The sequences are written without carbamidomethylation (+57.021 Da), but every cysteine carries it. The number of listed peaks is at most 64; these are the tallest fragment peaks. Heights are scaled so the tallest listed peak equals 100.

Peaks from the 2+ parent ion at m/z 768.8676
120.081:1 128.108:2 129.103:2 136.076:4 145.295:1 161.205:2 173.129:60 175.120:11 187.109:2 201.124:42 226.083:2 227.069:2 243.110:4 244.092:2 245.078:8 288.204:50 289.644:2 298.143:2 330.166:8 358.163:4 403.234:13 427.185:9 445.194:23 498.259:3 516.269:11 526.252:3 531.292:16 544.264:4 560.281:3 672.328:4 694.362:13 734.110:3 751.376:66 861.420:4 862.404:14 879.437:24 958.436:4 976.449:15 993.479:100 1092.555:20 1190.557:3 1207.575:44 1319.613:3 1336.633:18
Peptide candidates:
1. SLEDVNQGYQDLR (99%)
Calculated mass: 1535.7216 Da | Bonds covered: 11 of 12 | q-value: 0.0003 | Observed mass: 1535.721 Da | Cleavage: one end was not made by the enzyme | Order not fixed by the main ion series: S1-L2
Identified fragments: 136.076: imm. Y | 173.129: a2+ | 175.120: y1+ | 201.124: b2+ | 227.069: int(ED-H2O) | 243.110: int(NQ) | 244.092: int(QD) | 245.078: int(ED) | 288.204: y2+ | 330.166: b3+ | 358.163: int(LED) | 403.234: y3+ | 427.185: b4-H2O+ | 445.194: b4+ | 516.269: a5+ | 526.252: b5-H2O+ | 531.292: y4+ | 544.264: b5+ | 694.362: y5+ | 751.376: y6+ | 861.420: y7-H2O+ | 862.404: y7-NH3+ | 879.437: y7+ | 976.449: y8-NH3+ | 993.479: y8+ | 1092.555: y9+ | 1190.557: y10-NH3+ | 1207.575: y10+

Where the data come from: Digested with trypsin. Mass spectrometer Q Exactive, fragmentation HCD.